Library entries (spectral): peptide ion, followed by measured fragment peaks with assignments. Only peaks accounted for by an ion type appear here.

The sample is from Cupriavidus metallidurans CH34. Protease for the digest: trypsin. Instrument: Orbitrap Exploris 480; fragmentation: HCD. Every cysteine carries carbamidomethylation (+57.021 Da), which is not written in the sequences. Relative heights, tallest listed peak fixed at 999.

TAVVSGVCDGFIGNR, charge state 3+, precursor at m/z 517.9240
158.092; 135 y(1)-17
173.092; 559 b(2)
175.119; 450 y(1)
226.118; 118 internal VSG-18
230.137; 73 y(4)^2
244.130; 136 internal VSG
272.162; 336 b(3)
333.086; 124 internal CDG
343.195; 105 internal VVSG
346.183; 999 y(3)
371.230; 78 b(4)
459.268; 883 y(4)
497.268; 141 b(6)-18
515.279; 136 b(6)
589.303; 144 y(5)-17
606.328; 304 y(5)
614.342; 86 b(7)
663.358; 695 y(6)
778.390; 425 y(7)
938.410; 315 y(8)
1181.546; 67 y(11)
Assignment confidence: high, 99%

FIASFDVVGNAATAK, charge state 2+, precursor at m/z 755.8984
159.077; 65 internal AS
218.149; 80 y(2)
233.164; 999 a(2)
261.159; 563 b(2)
319.197; 139 y(3)
332.198; 91 b(3)
350.135; 103 internal SFD
421.168; 72 internal ASFD
461.270; 151 y(5)
632.337; 300 y(7)
731.410; 269 y(8)
830.466; 138 y(9)
945.496; 180 y(10)
1092.569; 118 y(11)
1179.606; 109 y(12)
1250.629; 180 y(13)
Assignment confidence: high, 99%